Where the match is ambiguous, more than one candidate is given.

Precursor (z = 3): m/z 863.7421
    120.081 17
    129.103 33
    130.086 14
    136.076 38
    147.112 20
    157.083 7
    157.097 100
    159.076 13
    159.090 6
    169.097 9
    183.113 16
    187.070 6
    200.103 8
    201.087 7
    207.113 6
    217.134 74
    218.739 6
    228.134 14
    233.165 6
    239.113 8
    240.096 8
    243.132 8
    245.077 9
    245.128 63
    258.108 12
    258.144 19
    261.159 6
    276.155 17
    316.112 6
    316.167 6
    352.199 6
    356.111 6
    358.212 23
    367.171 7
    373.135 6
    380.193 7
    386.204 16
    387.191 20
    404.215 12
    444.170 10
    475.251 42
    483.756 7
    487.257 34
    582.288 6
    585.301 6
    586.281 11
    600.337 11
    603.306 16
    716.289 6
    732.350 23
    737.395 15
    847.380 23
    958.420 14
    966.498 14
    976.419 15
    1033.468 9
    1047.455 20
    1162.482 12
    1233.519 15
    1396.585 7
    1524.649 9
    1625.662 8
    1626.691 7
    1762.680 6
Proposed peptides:
  VGAPFIEIHTGAYADAEDEQAQEK | almost certain
Modified residues: none; Calculated monoisotopic mass: 2588.2031 Da; Share of listed intensity explained: 88%; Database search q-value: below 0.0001; From protein: Pyridoxine 5'-phosphate synthase (pdxJ, B4F044); Position in protein: 147-170; Organism: Proteus mirabilis; Order not fixed by the main ion series: V1-G2, P4-T10, G11-A12
Identified fragments: 147.112 = y1 | 276.155 = y2 | 404.215 = y3 | 475.251 = y4 | 603.306 = y5 | 732.350 = y6 | 847.380 = y7 | 976.419 = y8 | 1047.455 = y9 | 1162.482 = y10 | 1233.519 = y11 | 1396.585 = y12 | 1524.649 = y14 | 157.097 = b2 | 228.134 = b3 | 130.086 = y1-NH3 | 258.144 = y2-H2O | 386.204 = y3-H2O | 387.191 = y3-NH3 | 585.301 = y5-H2O | 586.281 = y5-NH3 | 129.103 = a2 | 159.076 = TG internal | 169.097 = AP internal | 187.070 = AD internal | 200.103 = QA internal | 201.087 = AE internal | 217.134 = PF-CO internal | 233.165 = FI-CO internal | 239.113 = HT internal | 240.096 = EQ-H2O internal | 243.132 = IE internal | 245.077 = ED internal | 245.128 = PF internal | 258.108 = EQ internal | 261.159 = FI internal | 316.112 = DAE internal | 316.167 = APF internal | 352.199 = IHT internal | 358.212 = PFI internal | 367.171 = HTGA internal | 373.135 = DEQ internal | 380.193 = EIH internal | 444.170 = DEQA internal | 487.257 = PFIE internal | 600.337 = PFIEI internal | 737.395 = PFIEIH internal | 120.081 = Imm-F | 136.076 = Imm-Y

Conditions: The study covers Candida albicans and Proteus mirabilis HI4320. The digesting enzyme was trypsin. Data acquired on Q Exactive HF.